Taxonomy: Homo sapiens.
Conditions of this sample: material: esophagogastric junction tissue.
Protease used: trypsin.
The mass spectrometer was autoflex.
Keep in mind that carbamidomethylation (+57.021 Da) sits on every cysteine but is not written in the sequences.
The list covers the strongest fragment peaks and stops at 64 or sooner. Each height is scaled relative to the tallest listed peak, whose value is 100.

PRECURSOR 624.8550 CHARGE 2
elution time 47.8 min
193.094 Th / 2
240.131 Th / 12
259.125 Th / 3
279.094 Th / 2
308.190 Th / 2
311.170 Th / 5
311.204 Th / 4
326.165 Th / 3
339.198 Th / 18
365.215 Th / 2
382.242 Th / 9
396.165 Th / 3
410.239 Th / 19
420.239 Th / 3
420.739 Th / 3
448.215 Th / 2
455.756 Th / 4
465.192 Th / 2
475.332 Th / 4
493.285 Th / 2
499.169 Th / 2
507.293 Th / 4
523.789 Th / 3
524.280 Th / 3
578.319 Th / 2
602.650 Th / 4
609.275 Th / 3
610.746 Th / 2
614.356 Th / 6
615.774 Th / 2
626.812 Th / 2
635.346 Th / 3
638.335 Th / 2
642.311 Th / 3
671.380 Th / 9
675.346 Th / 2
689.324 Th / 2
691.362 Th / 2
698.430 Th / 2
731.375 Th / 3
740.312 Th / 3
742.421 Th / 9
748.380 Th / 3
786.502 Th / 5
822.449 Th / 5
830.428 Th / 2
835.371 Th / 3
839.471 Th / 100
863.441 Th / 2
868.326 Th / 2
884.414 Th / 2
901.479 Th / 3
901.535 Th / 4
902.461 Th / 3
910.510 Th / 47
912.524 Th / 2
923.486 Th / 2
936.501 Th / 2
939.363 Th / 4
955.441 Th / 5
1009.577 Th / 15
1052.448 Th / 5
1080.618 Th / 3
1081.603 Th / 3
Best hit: PAAVAPAGPASLAR (0.99)
Modified residues: none; Mass error: -2.5 ppm; Intensity explained: 67%; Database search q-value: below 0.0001; Precursor neutral mass: 1247.695 Da
Assignments:
- y9, 839.471
- y10, 910.510
- b5, 410.239
- b4, 339.198
- y11, 1009.577
- b3, 240.131
- y7, 671.380
- a5, 382.242
- y8, 742.421
- y6, 614.356
- y9-NH3, 822.449
- b6, 507.293
- a4, 311.204
- y10++, 455.756
- b8, 635.346
- y12, 1080.618
- y9++, 420.239
- b7, 578.319